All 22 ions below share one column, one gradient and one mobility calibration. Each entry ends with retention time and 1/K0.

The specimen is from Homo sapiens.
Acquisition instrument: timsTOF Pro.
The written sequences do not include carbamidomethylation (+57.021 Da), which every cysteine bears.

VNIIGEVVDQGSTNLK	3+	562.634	70.0	0.873
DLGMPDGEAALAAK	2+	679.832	56.3	0.956
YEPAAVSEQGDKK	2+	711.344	19.4	1.017
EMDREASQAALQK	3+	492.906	23.9	0.770
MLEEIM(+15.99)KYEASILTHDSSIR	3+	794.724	74.5	1.034
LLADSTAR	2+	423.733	21.6	0.788
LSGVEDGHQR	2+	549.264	8.5	0.860
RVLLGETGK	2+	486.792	19.5	0.834
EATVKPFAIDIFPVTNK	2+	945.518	79.4	1.158
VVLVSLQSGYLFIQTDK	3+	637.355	89.6	0.931
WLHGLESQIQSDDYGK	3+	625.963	51.7	0.837
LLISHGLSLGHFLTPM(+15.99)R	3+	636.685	67.7	0.932
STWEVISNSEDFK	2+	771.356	60.7	1.045
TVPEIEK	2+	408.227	13.1	0.818
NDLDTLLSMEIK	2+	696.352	83.6	0.985
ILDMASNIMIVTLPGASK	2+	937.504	92.8	1.113
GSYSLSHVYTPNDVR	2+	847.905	43.5	1.067
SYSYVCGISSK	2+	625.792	38.2	0.922
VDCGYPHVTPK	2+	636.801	27.4	0.941
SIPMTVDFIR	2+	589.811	71.0	0.907
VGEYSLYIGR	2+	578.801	52.1	0.920
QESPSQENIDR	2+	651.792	20.6	0.906